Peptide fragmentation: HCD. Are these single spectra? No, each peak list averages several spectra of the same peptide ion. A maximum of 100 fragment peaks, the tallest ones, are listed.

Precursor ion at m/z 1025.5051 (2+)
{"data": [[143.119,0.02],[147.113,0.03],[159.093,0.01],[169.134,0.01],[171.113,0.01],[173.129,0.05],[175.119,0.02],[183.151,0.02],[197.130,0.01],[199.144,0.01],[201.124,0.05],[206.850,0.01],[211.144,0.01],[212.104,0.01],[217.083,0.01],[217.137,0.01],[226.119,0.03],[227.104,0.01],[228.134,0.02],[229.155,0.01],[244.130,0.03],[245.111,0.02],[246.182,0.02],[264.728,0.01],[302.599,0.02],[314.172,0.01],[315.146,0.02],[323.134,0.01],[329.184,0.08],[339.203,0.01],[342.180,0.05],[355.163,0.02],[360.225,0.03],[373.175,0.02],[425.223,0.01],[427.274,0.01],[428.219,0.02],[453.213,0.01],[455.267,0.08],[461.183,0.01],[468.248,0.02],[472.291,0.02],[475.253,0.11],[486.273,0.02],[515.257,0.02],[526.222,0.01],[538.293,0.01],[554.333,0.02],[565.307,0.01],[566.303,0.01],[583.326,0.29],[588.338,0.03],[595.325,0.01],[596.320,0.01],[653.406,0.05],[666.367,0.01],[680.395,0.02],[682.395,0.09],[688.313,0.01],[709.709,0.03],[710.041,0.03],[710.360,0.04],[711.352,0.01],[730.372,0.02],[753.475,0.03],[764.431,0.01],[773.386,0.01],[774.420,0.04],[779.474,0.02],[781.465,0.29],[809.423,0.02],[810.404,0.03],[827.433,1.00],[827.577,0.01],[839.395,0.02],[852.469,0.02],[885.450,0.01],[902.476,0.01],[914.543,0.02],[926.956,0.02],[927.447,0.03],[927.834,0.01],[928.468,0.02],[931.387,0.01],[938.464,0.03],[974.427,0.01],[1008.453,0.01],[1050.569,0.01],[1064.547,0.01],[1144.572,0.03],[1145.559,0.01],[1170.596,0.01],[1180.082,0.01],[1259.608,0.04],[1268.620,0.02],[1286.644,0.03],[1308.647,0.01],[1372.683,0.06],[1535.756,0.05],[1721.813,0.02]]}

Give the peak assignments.
147.113 y1+, 246.182 y2+, 360.225 y3+, 475.253 y4+, 588.338 y5+, 774.420 y6+, 902.476 y7+, 1144.572 y9+, 1259.608 y10+, 1372.683 y11+, 1535.756 y12+, 201.124 b2+, 329.184 b3+, 229.155 y2-NH3+, 885.450 y7-NH3+, 173.129 a2+, 159.093 W immonium, 1145.559 y9+ isotope

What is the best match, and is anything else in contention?
1. TVQWYLDNQQWIN[Deamidated]NVK | 0.90
2. TVQWYLDNQQWINN[Deamidated]VK | 0.10

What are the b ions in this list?
b2 and b3.